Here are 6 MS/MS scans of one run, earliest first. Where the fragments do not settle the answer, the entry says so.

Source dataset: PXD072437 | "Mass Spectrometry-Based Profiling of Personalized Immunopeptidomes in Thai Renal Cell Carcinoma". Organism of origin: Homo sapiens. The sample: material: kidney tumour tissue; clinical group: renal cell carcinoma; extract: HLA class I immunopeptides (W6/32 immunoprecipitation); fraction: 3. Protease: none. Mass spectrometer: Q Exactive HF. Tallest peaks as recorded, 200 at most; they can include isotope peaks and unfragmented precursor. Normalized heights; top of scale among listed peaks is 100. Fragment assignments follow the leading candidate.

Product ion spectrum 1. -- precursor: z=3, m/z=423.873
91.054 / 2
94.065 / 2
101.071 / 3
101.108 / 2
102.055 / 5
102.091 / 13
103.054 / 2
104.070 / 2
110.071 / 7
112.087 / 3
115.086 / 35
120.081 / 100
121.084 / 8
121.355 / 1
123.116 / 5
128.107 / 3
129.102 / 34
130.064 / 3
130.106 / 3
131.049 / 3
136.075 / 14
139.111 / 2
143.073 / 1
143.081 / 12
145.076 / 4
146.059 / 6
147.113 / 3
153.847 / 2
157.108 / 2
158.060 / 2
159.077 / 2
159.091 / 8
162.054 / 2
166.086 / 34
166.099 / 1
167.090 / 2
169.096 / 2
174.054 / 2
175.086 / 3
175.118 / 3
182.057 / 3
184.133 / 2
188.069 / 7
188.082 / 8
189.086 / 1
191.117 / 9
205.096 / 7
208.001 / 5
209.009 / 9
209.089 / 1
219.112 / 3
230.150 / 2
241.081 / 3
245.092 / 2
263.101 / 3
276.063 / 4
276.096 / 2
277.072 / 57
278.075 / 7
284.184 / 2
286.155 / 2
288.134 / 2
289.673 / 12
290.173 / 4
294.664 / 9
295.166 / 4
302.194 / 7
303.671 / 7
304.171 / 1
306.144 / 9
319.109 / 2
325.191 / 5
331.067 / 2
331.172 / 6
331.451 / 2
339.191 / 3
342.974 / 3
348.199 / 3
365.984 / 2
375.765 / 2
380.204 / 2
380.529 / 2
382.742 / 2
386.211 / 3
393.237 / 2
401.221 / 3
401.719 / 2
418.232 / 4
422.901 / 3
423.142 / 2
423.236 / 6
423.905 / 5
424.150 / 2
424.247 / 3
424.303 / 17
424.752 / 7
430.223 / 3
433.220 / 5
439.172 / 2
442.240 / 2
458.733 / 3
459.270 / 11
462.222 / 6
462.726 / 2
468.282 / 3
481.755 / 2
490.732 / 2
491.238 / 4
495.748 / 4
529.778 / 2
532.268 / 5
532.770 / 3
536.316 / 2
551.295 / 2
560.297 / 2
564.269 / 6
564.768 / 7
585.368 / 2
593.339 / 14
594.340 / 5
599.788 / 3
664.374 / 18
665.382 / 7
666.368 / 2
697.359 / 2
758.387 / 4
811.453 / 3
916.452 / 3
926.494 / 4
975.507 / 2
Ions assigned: 205.096: y1; 306.144: y2; 433.220: y6^2; 490.732: y7^2; 564.269: y8^2; 599.788: y9^2; 143.081: b2; 288.134: y2-18; 401.221: y6-64^2; 916.452: y7-64; 458.733: y7-64^2; 532.268: y8-64^2; 115.086: a2; 560.297: int. QRM[Oxidation]K; 101.071: imm Q; 101.108: imm K; 112.087: imm R-17; 120.081: imm F; 159.091: imm W; 121.084: imm F iso1; 401.719: y6-64^2 iso1; 532.770: y8-64^2 iso1; 564.768: y8^2 iso1
Sequences that fit: {"AAFDQRM[Oxidation]KTW": 0.95}
Modified residues: oxidation on M7; Calculated mass: 1268.5972 Da

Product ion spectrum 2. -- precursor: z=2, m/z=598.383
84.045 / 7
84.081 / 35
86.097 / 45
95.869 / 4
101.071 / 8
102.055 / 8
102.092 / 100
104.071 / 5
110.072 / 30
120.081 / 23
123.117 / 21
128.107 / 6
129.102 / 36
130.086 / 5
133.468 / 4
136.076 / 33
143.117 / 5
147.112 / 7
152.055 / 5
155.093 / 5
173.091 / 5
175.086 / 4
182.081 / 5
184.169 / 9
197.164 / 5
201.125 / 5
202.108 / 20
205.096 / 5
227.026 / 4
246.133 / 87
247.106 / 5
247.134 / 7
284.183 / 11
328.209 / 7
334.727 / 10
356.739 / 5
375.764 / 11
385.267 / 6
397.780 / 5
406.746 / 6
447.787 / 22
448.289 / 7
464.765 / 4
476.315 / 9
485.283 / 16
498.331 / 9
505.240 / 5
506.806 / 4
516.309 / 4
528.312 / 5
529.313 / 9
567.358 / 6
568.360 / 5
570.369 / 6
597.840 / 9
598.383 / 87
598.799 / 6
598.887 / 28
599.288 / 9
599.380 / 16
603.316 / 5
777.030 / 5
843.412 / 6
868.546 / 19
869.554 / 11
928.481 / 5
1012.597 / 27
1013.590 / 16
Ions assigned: no ion series assigned
Sequences that fit: no reliable match

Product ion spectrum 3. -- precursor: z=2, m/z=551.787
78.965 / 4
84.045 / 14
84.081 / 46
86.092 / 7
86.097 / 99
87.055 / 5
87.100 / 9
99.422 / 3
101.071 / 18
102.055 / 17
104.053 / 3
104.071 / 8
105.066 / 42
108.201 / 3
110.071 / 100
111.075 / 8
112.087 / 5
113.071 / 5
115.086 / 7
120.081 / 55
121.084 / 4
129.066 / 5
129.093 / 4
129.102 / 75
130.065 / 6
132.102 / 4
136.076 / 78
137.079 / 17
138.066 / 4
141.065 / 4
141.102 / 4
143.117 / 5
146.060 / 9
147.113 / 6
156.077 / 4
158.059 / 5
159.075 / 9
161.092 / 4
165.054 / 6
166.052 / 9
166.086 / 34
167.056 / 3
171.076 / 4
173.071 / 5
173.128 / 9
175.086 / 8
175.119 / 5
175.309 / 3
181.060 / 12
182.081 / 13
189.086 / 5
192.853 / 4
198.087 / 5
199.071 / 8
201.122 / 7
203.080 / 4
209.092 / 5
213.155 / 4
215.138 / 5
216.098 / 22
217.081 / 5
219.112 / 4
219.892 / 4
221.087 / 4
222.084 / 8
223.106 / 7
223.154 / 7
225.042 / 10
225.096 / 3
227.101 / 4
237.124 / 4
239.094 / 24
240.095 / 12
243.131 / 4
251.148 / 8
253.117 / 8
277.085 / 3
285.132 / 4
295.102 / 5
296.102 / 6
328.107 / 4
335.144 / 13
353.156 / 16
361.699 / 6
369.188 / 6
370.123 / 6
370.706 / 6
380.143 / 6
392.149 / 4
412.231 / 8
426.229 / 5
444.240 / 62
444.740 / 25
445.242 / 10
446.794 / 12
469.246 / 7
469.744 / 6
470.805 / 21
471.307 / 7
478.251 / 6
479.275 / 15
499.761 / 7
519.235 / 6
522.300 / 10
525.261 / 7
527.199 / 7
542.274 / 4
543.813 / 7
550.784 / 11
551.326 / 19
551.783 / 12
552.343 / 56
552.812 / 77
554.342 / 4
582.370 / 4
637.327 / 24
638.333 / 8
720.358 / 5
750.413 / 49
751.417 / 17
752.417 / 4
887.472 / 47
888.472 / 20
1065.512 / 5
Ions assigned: 166.086: y1; 253.117: y2; 522.300: y4; 637.327: y5; 750.413: y6; 887.472: y7; 444.240: y7^2; 216.098: b2; 353.156: b3; 369.188: b6^2; 469.246: b8^2; 499.761: y8-17^2; 198.087: b2-18; 199.071: b2-17; 335.144: b3-18; 551.783: precursor^2; 173.128: int. LS-28; 201.122: int. LS; 223.154: int. HL-28; 251.148: int. HL; 84.045: imm Q-17; 86.097: imm L/I; 101.071: imm Q; 110.071: imm H; 112.087: imm R-17; 120.081: imm F; 87.100: imm L/I iso1; 111.075: imm H iso1; 121.084: imm F iso1; 444.740: y7^2 iso1; 445.242: y7^2 iso2; 469.744: b8^2 iso1; 638.333: y5 iso1; 751.417: y6 iso1; 752.417: y6 iso2; 888.472: y7 iso1
Sequences that fit: {"SQHLDRLSF": 0.98}
Modified residues: none; Calculated mass: 1101.5567 Da

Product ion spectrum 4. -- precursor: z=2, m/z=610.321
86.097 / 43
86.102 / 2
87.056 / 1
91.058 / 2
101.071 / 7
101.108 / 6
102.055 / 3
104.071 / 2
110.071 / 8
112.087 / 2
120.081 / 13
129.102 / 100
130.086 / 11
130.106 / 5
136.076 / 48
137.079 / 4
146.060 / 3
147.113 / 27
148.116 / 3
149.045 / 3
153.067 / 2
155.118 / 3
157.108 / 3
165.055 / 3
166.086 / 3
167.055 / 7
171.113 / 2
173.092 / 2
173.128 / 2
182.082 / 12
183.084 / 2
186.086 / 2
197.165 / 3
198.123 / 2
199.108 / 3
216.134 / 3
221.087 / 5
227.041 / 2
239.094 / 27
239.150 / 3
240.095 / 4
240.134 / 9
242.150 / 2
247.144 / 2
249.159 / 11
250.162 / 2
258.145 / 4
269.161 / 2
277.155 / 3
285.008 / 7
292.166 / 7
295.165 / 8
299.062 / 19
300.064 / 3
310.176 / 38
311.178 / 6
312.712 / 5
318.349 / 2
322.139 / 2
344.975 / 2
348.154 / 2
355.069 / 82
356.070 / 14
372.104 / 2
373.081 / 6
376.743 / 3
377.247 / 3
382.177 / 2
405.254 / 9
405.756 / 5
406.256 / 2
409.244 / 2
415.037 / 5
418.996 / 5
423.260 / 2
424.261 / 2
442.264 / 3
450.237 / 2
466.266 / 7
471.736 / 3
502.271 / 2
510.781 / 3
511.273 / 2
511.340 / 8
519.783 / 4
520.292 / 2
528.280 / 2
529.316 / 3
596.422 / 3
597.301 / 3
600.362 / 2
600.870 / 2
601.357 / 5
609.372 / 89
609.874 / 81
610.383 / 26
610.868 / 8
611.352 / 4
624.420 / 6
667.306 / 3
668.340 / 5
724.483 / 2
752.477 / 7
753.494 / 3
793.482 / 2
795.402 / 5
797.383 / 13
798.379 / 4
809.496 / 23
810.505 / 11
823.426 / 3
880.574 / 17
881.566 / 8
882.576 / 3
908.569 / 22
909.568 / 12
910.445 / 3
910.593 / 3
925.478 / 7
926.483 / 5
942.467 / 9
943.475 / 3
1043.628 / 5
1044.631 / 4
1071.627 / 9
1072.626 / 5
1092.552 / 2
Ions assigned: no ion series assigned
Sequences that fit: no confident match

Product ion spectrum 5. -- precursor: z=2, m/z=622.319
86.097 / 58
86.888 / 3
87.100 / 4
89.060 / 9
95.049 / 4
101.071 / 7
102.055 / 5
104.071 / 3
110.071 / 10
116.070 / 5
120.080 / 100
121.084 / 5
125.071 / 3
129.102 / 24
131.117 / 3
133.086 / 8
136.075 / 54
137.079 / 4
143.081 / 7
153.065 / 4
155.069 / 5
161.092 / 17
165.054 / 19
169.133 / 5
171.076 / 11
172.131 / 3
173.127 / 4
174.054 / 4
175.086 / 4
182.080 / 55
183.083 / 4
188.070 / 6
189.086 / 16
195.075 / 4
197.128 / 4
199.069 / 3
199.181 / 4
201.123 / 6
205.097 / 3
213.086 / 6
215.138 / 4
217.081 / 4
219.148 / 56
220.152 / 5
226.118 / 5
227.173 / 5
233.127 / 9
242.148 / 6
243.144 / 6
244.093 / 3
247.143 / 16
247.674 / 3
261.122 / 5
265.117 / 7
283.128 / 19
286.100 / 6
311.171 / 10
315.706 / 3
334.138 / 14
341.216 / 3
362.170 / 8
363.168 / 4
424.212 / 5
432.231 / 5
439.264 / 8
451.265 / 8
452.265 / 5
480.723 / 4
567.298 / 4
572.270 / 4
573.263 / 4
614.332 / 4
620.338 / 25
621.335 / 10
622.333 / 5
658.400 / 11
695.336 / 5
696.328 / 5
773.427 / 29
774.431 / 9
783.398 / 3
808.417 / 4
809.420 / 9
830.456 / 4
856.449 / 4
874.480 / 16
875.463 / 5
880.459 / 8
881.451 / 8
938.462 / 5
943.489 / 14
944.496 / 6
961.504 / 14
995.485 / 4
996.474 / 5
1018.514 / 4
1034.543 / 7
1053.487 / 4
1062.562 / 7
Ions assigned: 182.080: y1; 283.128: y2; 432.231: b3; 658.400: b5; 773.427: b6; 874.480: b7; 961.504: b8; 1062.562: b9; 265.117: y2-18; 943.489: b8-18; 161.092: int. TS-28; 171.076: int. TS-18; 189.086: int. TS; 199.069: int. DT-18; 199.181: int. LL-28; 217.081: int. DT; 227.173: int. LL; 86.097: imm L/I; 101.071: imm Q; 120.080: imm F; 136.075: imm Y; 87.100: imm L/I iso1; 121.084: imm F iso1; 137.079: imm Y iso1; 183.083: y1 iso1; 774.431: b6 iso1; 944.496: b8-18 iso1
Sequences that fit: {"FQRLLDTSTY": 0.95}
Modified residues: none; Calculated mass: 1242.6245 Da

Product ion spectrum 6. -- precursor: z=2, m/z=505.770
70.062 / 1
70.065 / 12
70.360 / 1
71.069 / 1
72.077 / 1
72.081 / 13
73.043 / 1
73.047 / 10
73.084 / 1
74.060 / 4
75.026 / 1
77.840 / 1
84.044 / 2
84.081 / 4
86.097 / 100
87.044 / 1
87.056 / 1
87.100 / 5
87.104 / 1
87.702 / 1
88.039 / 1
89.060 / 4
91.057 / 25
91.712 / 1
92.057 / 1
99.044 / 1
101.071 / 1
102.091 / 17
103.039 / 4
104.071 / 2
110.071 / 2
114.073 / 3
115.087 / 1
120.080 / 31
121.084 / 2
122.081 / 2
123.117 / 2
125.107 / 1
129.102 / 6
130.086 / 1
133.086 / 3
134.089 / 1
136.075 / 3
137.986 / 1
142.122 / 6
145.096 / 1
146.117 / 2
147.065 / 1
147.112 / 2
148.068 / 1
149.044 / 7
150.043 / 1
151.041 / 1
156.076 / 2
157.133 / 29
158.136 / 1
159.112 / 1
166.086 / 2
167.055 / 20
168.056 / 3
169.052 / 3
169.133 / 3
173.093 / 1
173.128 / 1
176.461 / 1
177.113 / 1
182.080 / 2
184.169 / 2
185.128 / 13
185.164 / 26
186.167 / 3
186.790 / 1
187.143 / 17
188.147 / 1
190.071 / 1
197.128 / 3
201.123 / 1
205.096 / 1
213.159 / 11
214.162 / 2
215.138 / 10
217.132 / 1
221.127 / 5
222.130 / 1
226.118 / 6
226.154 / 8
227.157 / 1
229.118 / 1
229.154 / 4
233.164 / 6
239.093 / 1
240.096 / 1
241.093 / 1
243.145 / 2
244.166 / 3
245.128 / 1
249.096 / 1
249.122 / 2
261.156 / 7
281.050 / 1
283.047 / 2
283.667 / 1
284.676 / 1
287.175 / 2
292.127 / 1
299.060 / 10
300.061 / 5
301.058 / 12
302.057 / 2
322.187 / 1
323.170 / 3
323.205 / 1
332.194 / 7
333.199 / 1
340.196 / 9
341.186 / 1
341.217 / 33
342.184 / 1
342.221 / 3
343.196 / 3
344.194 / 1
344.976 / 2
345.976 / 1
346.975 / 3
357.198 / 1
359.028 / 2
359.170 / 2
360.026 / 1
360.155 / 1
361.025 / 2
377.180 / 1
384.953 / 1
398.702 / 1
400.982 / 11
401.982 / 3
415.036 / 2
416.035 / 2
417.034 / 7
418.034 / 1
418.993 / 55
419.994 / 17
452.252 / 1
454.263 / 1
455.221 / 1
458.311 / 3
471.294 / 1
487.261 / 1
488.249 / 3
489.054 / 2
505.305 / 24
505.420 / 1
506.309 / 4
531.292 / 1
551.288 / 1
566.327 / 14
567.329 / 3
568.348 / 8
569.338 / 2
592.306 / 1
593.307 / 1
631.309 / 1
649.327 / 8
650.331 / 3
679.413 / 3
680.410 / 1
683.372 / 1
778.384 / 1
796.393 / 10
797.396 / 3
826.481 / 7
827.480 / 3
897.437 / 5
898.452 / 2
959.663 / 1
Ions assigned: 147.112: y1; 261.156: y2; 592.306: y5; 649.327: y6; 796.393: y7; 398.702: y7^2; 897.437: y8; 215.138: b2; 129.102: y1-18; 130.086: y1-17; 243.145: y2-18; 487.261: y4-18; 778.384: y7-18; 197.128: b2-18; 344.194: b3-18; 488.249: b5-18; 187.143: a2; 292.127: int. FGS; 359.170: int. PFN; 70.065: imm P; 74.060: imm T; 84.081: imm K-17; 86.097: imm L/I; 87.056: imm N; 120.080: imm F; 71.069: imm P iso1; 87.100: imm L/I iso1; 121.084: imm F iso1; 188.147: a2 iso1; 593.307: y5 iso1; 650.331: y6 iso1; 797.396: y7 iso1; 898.452: y8 iso1
Sequences that fit: {"ITFGSPFNK": 0.95}
Modified residues: none; Calculated mass: 1009.5233 Da